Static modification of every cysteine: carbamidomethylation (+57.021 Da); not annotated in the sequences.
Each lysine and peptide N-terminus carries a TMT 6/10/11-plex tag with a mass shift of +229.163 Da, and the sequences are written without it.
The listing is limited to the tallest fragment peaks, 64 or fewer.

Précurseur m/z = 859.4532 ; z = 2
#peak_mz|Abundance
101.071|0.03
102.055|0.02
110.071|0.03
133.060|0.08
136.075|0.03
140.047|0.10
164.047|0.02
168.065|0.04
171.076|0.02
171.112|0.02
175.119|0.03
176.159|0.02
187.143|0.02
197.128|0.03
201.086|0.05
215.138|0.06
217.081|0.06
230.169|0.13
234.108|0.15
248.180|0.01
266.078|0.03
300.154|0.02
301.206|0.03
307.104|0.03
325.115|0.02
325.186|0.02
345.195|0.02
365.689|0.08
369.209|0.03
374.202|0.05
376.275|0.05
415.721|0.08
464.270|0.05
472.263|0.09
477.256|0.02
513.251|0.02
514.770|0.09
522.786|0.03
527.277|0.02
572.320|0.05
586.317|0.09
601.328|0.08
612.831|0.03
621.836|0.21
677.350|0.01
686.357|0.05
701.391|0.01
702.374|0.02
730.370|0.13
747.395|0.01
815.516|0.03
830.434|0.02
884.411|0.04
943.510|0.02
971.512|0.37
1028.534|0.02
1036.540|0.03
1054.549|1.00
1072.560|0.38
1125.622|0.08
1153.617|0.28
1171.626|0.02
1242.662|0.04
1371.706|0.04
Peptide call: AYHEQLTVAEITN
Confidence in the match: very strong
Modified residues: only the fixed ones
Matched intensity: 75%
Order not shown by the fragments: Q5-L6
Labelled peaks: 101.071 imm. Q, 102.055 imm. E, 110.071 imm. H, 133.060 y1, 136.075 imm. Y, 171.112 int(VA), 187.143 int(LT-CO), 197.128 int(LT-H2O), 201.086 int(AE), 215.138 int(LT), 217.081 y2-NH3, 230.169 tag ion, 234.108 y2, 300.154 int(VAE), 301.206 b1, 464.270 b2, 477.256 b6-H2O^2, 586.317 b8^2, 601.328 b3, 612.831 b9-H2O^2, 621.836 b9^2, 677.350 b10-H2O^2, 686.357 b10^2, 702.374 a4, 730.370 b4, 971.512 b6, 1054.549 b7-H2O, 1072.560 b7, 1153.617 b8-H2O, 1171.626 b8, 1242.662 b9, 1371.706 b10

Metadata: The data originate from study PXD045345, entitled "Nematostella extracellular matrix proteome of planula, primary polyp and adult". The sample was prepared from Nematostella vectensis. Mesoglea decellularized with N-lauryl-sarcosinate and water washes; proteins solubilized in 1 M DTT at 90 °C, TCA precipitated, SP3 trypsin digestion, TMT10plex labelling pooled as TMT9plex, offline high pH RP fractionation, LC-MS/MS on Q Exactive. Sample details: material: decellularized mesoglea (extracellular matrix). Digestion protease: trypsin. Mass spectrometer: Q Exactive.